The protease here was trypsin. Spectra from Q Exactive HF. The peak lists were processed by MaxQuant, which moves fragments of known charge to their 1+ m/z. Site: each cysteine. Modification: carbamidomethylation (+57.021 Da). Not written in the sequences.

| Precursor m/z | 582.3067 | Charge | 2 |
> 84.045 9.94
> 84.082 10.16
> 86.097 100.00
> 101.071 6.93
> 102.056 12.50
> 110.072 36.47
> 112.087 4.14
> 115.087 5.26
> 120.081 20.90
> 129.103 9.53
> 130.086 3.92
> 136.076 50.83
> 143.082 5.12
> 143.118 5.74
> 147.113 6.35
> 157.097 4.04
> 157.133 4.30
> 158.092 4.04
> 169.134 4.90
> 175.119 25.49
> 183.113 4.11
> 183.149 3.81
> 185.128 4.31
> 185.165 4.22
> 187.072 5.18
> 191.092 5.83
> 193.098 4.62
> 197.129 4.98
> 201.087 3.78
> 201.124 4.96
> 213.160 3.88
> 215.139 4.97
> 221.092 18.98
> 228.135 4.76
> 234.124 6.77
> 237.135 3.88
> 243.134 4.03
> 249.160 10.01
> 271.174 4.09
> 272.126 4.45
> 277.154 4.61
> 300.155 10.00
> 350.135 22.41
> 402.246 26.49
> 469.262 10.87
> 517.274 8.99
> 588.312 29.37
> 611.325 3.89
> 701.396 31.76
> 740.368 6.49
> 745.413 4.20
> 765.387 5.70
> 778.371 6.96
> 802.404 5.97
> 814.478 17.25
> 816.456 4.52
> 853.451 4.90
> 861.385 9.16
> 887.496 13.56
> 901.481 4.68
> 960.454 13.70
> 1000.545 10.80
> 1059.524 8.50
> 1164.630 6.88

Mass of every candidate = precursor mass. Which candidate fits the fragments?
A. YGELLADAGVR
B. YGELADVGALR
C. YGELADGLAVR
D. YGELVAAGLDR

Choose A, YGELLADAGVR.

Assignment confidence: 99%
Annotation: [(175.119, "y1"), (402.246, "y4"), (517.274, "y5"), (588.312, "y6"), (701.396, "y7"), (814.478, "y8"), (1000.545, "y10"), (221.092, "b2"), (350.135, "b3"), (158.092, "y1-NH3"), (193.098, "a2"), (129.103, "int GV-CO"), (157.097, "int GV"), (157.133, "int LA-CO"), (185.128, "int LA"), (187.072, "int GE"), (215.139, "int EL-CO"), (228.135, "int AGV"), (243.134, "int EL"), (300.155, "int GEL"), (84.045, "immonium E-H2O"), (86.097, "immonium L/I"), (102.056, "immonium E"), (112.087, "immonium R-NH3"), (136.076, "immonium Y")]